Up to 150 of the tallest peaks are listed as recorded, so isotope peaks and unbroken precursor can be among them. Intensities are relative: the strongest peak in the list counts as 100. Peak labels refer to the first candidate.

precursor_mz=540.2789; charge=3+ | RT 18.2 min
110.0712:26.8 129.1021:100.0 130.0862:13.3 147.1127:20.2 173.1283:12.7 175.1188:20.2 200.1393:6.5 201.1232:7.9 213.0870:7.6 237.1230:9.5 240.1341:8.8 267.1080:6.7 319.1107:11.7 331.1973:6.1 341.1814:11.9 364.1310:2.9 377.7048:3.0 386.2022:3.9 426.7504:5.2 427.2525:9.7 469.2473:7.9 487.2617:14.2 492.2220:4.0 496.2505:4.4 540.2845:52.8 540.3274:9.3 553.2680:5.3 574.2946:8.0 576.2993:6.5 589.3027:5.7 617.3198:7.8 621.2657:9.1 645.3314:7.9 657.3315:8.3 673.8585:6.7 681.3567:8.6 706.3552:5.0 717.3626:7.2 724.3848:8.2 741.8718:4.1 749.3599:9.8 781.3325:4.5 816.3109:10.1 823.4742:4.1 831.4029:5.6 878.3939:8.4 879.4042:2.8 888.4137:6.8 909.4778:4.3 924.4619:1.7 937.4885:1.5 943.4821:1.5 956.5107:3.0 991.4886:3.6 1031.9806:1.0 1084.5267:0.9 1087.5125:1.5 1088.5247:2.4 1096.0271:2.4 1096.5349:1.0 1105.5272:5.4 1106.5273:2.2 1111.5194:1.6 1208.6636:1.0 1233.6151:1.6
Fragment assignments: 147.1127 y1, 492.2220 y4, 621.2657 y5, 749.3599 y6, 878.3939 y7, 991.4886 y8, 496.2505 y8(2+), 1105.5272 y9, 553.2680 y9(2+), 1233.6151 y10, 617.3198 y10(2+), 673.8585 y11(2+), 724.3848 y12(2+), 386.2022 b4, 129.1021 y1-H2O, 130.0862 y1-NH3, 200.1393 y2-H2O, 201.1232 y2-NH3, 1087.5125 y9-H2O, 879.4042 y7 13C, 1106.5273 y9 13C
Possible identities:
1) GNTLKNIEKEC(cam)NAK	almost certain
Mods: carbamidomethylation on C11
Mass error: +0.3 ppm
Bond coverage: 10 of 13
Species: Homo sapiens
Neutral mass: 1617.815 Da

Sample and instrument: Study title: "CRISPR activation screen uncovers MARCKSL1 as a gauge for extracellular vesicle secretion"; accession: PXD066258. The sample analysed here came from Homo sapiens. Protein cleavage by trypsin. Peptide fragmentation: HCD.